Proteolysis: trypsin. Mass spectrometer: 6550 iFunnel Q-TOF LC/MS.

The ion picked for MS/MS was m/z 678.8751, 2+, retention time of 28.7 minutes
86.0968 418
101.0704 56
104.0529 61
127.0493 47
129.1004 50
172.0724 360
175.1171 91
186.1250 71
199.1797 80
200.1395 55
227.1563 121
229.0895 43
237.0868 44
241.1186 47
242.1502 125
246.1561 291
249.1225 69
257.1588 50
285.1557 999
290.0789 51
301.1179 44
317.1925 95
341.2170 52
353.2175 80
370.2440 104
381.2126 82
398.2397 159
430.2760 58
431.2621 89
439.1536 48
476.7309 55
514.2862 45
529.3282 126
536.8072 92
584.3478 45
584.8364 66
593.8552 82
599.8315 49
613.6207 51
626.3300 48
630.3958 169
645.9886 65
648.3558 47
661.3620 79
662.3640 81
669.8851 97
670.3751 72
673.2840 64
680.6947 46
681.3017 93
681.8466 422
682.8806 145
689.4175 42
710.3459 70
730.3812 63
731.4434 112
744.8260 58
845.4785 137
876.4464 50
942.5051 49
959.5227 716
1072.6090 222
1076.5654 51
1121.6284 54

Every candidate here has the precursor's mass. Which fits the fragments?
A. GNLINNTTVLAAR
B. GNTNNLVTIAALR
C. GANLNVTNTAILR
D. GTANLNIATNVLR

Candidate A: GNLINNTTVLAAR. Ion types: b and y; matched: 14 for A, 3 for B, 1 for C and 1 for D.

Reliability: confident, 99%
Peak labels: 86.0968 = L/I immonium | 172.0724 = b2 | 175.1171 = y1 | 246.1561 = y2 | 257.1588 = a3 | 285.1557 = b3 | 317.1925 = y3 | 341.2170 = NLI internal | 370.2440 = a4 | 381.2126 = b4-NH3 | 398.2397 = b4 | 430.2760 = y4 | 536.8072 = y10²⁺ | 584.3478 = y11-H2O²⁺ | 584.8364 = y11-NH3²⁺ | 626.3300 = b6 | 630.3958 = y6 | 669.8851 = precursor-H2O²⁺ | 670.3751 = precursor-NH3²⁺ | 710.3459 = b7-NH3 | 731.4434 = y7 | 845.4785 = y8 | 942.5051 = y9-NH3 | 959.5227 = y9 | 1072.6090 = y10